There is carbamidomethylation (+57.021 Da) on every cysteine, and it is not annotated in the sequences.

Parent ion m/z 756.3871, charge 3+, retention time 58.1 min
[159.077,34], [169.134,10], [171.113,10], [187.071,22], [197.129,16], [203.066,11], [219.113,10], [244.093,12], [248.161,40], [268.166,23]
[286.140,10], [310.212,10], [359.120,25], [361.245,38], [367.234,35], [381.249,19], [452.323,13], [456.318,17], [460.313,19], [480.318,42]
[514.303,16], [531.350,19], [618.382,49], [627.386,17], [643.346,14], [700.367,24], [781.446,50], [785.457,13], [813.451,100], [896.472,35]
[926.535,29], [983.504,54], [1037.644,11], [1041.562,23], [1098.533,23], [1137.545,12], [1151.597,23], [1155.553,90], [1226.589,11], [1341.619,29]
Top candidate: IPVAVFEGIN[Deamidated]AGDSDYSAVITK, confident, 99%
Modified residues: deamidation on N10 | Theoretical neutral mass: 2266.1369 Da | Mass error: +1.1 ppm | Share of listed intensity explained: 92% | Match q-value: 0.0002 | From protein: ABC-type transporter, periplasmic component: HAAT family (livK1, Q0K8G3) | Protein's organism: Cupriavidus necator | Precursor neutral mass: 2266.139 Da | Order not fixed by the main ion series: I1-V3, E7-G8, T21-K22
What each peak is:
248.161,y2 +TK
361.245,y3 +I
460.313,y4 +V
531.350,y5 +A
618.382,y6 +S
781.446,y7 +Y
896.472,y8 +D
983.504,y9 +S
1098.533,y10 +D
1155.553,y11 +G
1226.589,y12 +A
1341.619,y13 +N[Deamidated]
310.212,b3 +IPV
381.249,b4 +A
480.318,b5 +V
627.386,b6 +F
813.451,b8 +EG
926.535,b9 +I
1041.562,b10 +N[Deamidated]
1137.545,y11-H2O
452.323,a5
785.457,a8
159.077,SA internal
169.134,PV-CO internal
171.113,VA internal
187.071,EG internal
197.129,PV internal
203.066,DS internal
244.093,N[Deamidated]AG internal
268.166,PVA internal
286.140,GIN[Deamidated] internal
359.120,N[Deamidated]AGD internal
367.234,PVAV internal
514.303,PVAVF internal
643.346,PVAVFE internal

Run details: The specimen is from Cupriavidus necator H16. Sample conditions: strain: H16 (DSM 428); genome: GCA_000009285.2; material: whole cells; setting: chemostat steady state; medium: minimal medium, ammonium limitation (fructose carbon source); dilution rate: 0.25 per hour. Enzyme: trypsin. Acquisition: HCD on Q Exactive HF.